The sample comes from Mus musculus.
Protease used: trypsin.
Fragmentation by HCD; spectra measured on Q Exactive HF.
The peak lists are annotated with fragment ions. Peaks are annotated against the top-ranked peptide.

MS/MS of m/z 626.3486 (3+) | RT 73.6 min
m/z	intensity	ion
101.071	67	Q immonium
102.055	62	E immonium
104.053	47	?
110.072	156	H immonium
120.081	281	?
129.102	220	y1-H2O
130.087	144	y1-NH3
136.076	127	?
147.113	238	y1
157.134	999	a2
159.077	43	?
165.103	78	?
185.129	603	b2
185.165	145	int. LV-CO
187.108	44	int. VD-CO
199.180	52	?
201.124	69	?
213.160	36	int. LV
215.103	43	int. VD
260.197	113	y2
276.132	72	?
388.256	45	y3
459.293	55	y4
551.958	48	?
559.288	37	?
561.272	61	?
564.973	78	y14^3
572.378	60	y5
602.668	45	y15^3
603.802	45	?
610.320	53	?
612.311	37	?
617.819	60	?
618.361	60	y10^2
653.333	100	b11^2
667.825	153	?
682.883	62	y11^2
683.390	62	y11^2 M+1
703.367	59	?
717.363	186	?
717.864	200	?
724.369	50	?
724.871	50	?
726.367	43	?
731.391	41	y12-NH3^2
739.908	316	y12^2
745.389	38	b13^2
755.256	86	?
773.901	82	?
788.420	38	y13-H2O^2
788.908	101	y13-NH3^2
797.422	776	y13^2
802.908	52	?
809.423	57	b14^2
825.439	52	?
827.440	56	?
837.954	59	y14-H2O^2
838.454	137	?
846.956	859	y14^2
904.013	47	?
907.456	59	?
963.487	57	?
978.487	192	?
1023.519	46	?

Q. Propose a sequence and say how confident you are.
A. ALVDNEQLRHELAQLK
Assignment confidence: 0.99